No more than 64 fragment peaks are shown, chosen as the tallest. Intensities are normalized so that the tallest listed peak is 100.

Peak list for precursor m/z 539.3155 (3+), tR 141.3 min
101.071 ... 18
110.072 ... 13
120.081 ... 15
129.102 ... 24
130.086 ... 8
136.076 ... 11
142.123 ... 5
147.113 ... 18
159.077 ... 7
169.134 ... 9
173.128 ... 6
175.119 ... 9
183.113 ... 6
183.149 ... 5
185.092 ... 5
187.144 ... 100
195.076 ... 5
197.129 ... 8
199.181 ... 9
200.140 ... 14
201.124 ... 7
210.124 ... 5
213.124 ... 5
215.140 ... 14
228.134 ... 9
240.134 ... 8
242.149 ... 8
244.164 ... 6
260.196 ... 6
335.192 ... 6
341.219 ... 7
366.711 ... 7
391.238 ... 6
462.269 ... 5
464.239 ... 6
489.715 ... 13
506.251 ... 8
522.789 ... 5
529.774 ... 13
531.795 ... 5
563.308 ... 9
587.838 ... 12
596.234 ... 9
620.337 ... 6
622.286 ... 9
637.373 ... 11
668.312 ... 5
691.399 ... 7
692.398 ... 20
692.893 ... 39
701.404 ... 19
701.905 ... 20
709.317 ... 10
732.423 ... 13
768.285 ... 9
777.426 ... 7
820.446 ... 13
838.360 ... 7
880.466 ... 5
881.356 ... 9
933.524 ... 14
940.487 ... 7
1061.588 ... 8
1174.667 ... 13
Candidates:
1. TIQVLQIEKVESTK (confident)
Modified residues: none; Intensity explained: 60%; Bond coverage: 11 of 13; Protein match: Thyroid receptor-interacting protein 11 (TRIP11, Q15643); Residues: 293-306; Precursor neutral mass: 1614.925 Da
What each peak is: 101.071: imm(Q); 129.102: y1-H2O; 130.086: y1-NH3; 147.113: y1; 187.144: a2; 197.129: b2-H2O; 200.140: internal QV-CO; 215.140: b2; 228.134: internal QV; 242.149: internal IQ; 335.192: y3; 341.219: internal IQV; 464.239: y4; 522.789: y9-NH3^2+; 563.308: y5; 587.838: y10^2+; 637.373: y11^2+; 691.399: y6; 692.398: y12-H2O^2+; 692.893: y12-NH3^2+; 701.404: y12^2+; 701.905: y12^2+ isotope; 820.446: y7; 933.524: y8; 1061.588: y9; 1174.667: y10

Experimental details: The sample was obtained from Homo sapiens. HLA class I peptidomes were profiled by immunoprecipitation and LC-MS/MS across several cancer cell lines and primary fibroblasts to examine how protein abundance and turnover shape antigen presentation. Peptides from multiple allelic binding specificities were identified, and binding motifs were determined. Experimental condition: strain: HCC1143; material: cells; extract: HLA class I bound peptides (immunoprecipitation); method: Q Exactive. The fragments were produced by HCD.